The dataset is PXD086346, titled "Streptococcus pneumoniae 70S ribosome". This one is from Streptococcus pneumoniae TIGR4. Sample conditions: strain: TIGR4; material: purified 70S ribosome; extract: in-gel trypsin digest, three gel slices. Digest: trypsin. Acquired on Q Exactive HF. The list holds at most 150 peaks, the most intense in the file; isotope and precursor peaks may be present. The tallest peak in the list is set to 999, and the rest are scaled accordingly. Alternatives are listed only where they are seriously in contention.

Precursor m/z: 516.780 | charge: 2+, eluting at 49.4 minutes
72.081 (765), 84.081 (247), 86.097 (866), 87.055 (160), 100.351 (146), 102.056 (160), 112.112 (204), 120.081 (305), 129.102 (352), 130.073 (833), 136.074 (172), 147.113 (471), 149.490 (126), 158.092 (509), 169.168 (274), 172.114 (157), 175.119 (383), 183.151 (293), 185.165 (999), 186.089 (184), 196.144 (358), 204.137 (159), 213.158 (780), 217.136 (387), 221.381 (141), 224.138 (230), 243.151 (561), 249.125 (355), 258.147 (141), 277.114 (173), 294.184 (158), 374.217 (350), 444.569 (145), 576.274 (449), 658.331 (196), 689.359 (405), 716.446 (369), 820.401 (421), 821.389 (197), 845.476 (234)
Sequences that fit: {"VLMLSDQAR": "99%"}
Mods: none; Calculated mass: 1031.5434 Da; Protein match: FeS assembly protein SufD (SP_0868, A0A0H2UPH0); Measured neutral mass: 1031.545 Da
What each peak is: 72.081 V immonium, 86.097 L/I immonium, 158.092 y1-NH3, 175.119 y1, 185.165 a2, 213.158 b2, 374.217 y3, 576.274 y5, 689.359 y6, 820.401 y7